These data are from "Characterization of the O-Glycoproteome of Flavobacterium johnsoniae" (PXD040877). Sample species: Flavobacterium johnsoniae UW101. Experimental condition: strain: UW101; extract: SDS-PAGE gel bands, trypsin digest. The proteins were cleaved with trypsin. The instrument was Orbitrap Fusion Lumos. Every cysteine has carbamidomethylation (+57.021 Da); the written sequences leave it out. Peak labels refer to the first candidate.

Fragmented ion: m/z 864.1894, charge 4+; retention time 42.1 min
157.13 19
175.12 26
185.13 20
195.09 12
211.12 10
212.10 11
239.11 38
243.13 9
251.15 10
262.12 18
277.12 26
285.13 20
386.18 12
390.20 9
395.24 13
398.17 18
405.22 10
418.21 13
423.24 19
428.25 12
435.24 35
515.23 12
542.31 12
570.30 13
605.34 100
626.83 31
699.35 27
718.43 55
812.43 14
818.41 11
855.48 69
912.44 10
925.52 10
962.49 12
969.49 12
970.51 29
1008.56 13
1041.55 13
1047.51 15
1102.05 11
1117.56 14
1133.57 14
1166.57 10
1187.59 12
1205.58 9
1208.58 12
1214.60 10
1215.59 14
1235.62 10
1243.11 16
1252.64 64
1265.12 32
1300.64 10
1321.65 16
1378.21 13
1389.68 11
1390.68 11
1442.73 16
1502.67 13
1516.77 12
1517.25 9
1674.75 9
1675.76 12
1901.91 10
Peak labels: {"175.12": "y1 +R", "435.24": "y3 +PY", "605.34": "y5 +GI", "718.43": "y6 +L", "855.48": "y7 +H", "428.25": "y7++", "970.51": "y8 +D", "1041.55": "y9 +A", "1252.64": "y11 +PN", "626.83": "y11++", "1516.77": "y13 +YT", "1214.60": "y20++", "1265.12": "y21++ +T", "1321.65": "y22++ +L", "1378.21": "y23++ +L", "1442.73": "y24++ +E", "185.13": "b2 +AI", "423.24": "b4 +TH", "570.30": "b5 +F", "699.35": "b6 +E", "812.43": "b7 +L", "925.52": "b8 +L", "969.49": "b16++", "418.21": "y3-NH3", "1235.62": "y11-NH3", "405.22": "b4-H2O", "1008.56": "b9-H2O", "157.13": "a2", "395.24": "a4", "542.31": "a5", "211.12": "int TH-CO", "212.10": "int PN", "239.11": "int TH", "243.13": "int EL", "251.15": "int HL", "277.12": "int FE", "285.13": "int HF", "386.18": "int THF", "390.20": "int FEL", "398.17": "int PNAD", "515.23": "int THFE"}
Best hit: AITHFELLTYFARPYNYTPNADHLGIPYR
Match probability: 99%
Other possibilities: n/a
PTMs: none | Chemical formula: C163H233N41O43 | Precursor error: -0.6 ppm | Organism: Flavobacterium johnsoniae | Neutral mass: 3452.728 Da